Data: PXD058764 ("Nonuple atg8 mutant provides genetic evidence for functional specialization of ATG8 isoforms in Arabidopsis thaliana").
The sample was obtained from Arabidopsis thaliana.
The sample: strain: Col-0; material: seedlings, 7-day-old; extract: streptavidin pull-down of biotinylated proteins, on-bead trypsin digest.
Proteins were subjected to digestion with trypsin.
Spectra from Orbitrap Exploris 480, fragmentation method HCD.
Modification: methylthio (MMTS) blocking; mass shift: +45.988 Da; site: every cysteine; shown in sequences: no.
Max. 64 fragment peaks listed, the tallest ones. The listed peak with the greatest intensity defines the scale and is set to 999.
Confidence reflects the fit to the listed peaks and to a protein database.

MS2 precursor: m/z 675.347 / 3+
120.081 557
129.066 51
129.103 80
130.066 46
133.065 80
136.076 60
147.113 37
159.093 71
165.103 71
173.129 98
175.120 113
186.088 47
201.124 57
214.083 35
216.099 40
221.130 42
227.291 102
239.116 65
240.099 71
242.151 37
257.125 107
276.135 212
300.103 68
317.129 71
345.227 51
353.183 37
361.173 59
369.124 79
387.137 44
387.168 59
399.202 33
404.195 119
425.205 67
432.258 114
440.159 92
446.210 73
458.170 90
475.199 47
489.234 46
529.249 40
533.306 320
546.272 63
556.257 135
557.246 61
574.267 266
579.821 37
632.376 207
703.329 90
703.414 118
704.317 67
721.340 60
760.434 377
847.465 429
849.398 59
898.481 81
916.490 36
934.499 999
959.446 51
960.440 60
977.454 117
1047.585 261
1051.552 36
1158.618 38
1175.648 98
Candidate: QGMSAVFQQLSSGAVTSGLR (confidence 0.99)
Chemical formula: C85H142N26O29S
Explained intensity: 80%
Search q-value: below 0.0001
Observed mass: 2023.019 Da
Annotation:
120.081  immonium F
129.066  internal GA
173.129  internal LS-CO
175.120  y1+
186.088  b2+
201.124  internal LS
216.099  internal SGA
242.151  internal QL
257.125  internal QQ
276.135  internal FQ
300.103  b3-NH3+
317.129  b3+
345.227  y3+
387.137  b4-NH3+
404.195  internal FQQ
432.258  y4+
458.170  b5-NH3+
475.199  b5+
533.306  y5+
546.272  a6+
556.257  b6-H2O+
557.246  b6-NH3+
574.267  b6+
632.376  y6+
703.329  b7-H2O+
703.414  y7+
704.317  b7-NH3+
721.340  b7+
760.434  y8+
847.465  y9+
849.398  b8+
916.490  y10-H2O+
934.499  y10+
959.446  b9-H2O+
960.440  b9-H2O+ iso1
977.454  b9+
1047.585  y11+
1158.618  y12-NH3+
1175.648  y12+